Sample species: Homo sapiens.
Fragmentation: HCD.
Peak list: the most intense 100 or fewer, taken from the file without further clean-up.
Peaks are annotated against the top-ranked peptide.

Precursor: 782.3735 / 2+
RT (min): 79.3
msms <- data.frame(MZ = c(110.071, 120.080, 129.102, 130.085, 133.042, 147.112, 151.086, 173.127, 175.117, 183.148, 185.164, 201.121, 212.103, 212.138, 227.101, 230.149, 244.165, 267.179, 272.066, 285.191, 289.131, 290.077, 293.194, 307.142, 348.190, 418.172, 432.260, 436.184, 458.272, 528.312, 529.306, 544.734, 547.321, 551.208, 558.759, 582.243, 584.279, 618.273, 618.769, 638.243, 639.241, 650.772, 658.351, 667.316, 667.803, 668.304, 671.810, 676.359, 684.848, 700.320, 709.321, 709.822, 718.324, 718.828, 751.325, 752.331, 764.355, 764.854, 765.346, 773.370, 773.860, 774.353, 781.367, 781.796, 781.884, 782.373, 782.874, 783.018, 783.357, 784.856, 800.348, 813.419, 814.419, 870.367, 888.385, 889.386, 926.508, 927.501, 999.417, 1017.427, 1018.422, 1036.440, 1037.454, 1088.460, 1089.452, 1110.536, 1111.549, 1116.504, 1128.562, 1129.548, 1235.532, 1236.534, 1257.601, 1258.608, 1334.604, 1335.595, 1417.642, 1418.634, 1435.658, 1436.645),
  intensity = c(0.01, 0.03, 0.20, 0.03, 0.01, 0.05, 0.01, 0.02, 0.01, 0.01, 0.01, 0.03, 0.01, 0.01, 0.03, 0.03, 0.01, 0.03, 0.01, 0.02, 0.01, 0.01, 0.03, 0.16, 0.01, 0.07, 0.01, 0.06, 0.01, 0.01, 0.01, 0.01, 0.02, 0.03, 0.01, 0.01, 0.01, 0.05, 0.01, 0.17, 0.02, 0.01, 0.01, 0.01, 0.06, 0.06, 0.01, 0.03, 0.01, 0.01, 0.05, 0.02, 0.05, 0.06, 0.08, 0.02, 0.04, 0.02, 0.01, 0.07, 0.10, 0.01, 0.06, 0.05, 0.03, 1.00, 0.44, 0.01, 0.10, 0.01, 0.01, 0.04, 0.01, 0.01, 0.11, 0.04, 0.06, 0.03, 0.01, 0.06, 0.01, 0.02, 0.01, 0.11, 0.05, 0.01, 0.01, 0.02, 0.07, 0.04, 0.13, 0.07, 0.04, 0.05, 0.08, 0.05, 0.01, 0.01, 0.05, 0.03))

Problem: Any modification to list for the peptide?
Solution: Yes. Present: carbamidomethylation on C12.

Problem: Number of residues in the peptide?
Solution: The peptide has 13 residues.

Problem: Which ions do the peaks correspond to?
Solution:
782.373,parent(2+)
782.874,parent(2+) 13C
129.102,y1-H2O
638.243,y5
307.142,y2
1235.532,y10
888.385,y7
1088.460,y9
773.860,parent-NH3(2+)
751.325,y6
1334.604,y11
418.172,y3-H2O
773.370,parent-H2O(2+)
1128.562,b10
1236.534,y10 13C
667.803,y11(2+)
718.828,y12(2+) 13C
436.184,y3
926.508,b8
668.304,y11(2+) 13C
1017.427,y8
1435.658,y12
709.321,b12(2+)
1258.608,b11 13C
618.273,y10(2+)
147.112,y1
718.324,y12(2+)
813.419,b7
1257.601,b11
889.386,y7 13C
230.149,b2
130.085,y1-NH3
551.208,y4
120.080,imm F
676.359,b6
201.121,internal TV
547.321,b5
752.331,y6 13C
173.127,internal TV-CO
639.241,y5 13C
709.822,b12(2+) 13C
1418.634,y12-NH3
618.769,y10(2+) 13C
133.042,imm C(cam)
870.367,y7-H2O
999.417,y8-H2O
1417.642,b12
289.131,y2-H2O
212.138,b2-H2O
700.320,b12-H2O(2+)
658.351,b6-H2O
1018.422,y8 13C
290.077,internal EC(cam)
529.306,b5-H2O
348.190,internal TVF
814.419,b7 13C
458.272,b4-H2O
110.071,imm H
272.066,internal EC(cam)-H2O
544.734,y9(2+)

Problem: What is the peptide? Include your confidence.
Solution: KTVFAEHISDEC(cam)K - confident

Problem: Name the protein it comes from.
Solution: Large ribosomal subunit protein uL3 (RPL3, P39023), residues 103 to 115.

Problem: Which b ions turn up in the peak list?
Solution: b2, b5, b6, b7, b8, b10, b11 and b12.

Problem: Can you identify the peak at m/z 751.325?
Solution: That peak, m/z 751.325, is y6: the last 6 residues (ISDECK), charge 1+.

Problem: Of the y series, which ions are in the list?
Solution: y1, y2, y3, y4, y5, y6, y7, y8, y9, y10, y11 and y12.